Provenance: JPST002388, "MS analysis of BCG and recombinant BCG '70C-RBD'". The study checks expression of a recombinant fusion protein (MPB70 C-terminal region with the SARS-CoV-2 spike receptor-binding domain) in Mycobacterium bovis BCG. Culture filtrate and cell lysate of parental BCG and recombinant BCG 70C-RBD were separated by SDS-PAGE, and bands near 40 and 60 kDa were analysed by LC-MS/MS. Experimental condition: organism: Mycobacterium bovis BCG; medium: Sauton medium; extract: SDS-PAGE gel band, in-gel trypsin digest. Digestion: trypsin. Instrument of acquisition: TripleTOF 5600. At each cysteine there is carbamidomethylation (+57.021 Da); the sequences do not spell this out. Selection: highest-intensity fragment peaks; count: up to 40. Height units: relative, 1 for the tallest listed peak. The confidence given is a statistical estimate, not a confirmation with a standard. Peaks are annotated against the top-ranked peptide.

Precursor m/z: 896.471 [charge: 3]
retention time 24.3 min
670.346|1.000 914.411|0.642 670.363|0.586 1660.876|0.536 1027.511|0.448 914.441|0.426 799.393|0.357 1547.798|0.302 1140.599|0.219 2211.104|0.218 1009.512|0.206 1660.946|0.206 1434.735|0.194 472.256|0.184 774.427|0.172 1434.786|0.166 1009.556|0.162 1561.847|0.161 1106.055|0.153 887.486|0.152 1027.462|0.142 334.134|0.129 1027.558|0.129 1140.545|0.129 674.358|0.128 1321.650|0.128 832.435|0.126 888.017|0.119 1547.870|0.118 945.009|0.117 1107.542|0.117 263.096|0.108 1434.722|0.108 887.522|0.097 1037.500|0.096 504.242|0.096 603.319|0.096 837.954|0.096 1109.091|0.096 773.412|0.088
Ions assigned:
m/z 334.134: b3
m/z 472.256: y4
m/z 504.242: b5
m/z 603.319: b6
m/z 670.346: y6
m/z 674.358: b7
m/z 773.412: b8
m/z 774.427: b15++
m/z 799.393: y7
m/z 832.435: y15-NH3++
m/z 887.486: b17++
m/z 914.411: y8
m/z 945.009: b18++
m/z 1009.512: y9-H2O
m/z 1027.511: y9
m/z 1140.599: y10
m/z 1321.650: b13
m/z 1434.735: b14
m/z 1547.798: b15
m/z 1547.870: y14-H2O
m/z 1660.876: b16
Proposed sequence: FDAAVVAVHPDQALLLLDEPTPAER (confidence 0.99)
PTMs: none
Molecular formula: C121H191N31O38
Bond coverage: 13 of 24
Measured neutral mass: 2686.391 Da
Stretches of unproven order: F1-A3, A4-V5, H9-A13, P20-T21, P22-R25